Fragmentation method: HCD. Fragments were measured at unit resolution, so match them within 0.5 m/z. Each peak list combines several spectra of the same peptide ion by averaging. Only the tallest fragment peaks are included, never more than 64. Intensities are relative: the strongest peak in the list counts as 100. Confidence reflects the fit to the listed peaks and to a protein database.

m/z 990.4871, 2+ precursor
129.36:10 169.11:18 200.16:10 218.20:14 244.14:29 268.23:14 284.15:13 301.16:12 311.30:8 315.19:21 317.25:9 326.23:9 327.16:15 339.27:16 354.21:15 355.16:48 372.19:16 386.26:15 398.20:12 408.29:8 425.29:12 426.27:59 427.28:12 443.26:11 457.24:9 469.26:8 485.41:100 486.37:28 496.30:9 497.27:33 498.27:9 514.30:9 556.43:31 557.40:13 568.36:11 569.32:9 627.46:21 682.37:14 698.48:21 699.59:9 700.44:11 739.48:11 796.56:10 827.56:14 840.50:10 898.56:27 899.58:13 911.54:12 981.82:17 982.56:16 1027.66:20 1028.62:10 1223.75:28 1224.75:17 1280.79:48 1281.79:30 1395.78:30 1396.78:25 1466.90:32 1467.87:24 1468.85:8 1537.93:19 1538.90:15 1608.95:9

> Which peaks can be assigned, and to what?
200.16: y2-H2O+
218.20: y2+
244.14: b2+
284.15: b3-NH3+
301.16: b3+
317.25: y3+
354.21: b4-H2O+
355.16: b4-NH3+
372.19: b4+
425.29: b5-H2O+
426.27: b5-NH3+
427.28: b5-NH3+ M+1
443.26: b5+
485.41: y5+
486.37: y5+ M+1
496.30: b6-H2O+
497.27: b6-NH3+
498.27: b6-NH3+ M+1
514.30: b6+
556.43: y6+
557.40: y6+ M+1
568.36: b7-NH3+
627.46: y7+
682.37: b8-H2O+
698.48: y8+
699.59: y8+ M+1
700.44: b8+
827.56: y9+
840.50: y19++
898.56: y10+
899.58: y10+ M+1
981.82: parent-H2O++
1027.66: y11+
1028.62: y11+ M+1
1223.75: y13+
1224.75: y13+ M+1
1280.79: y14+
1281.79: y14+ M+1
1395.78: y15+
1396.78: y15+ M+1
1466.90: y16+
1467.87: y16+ M+1
1537.93: y17+
1538.90: y17+ M+1
1608.95: y18+

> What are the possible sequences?
QDGAAAADGPVEAEAAAPAVAK
Confidence in the match: 99%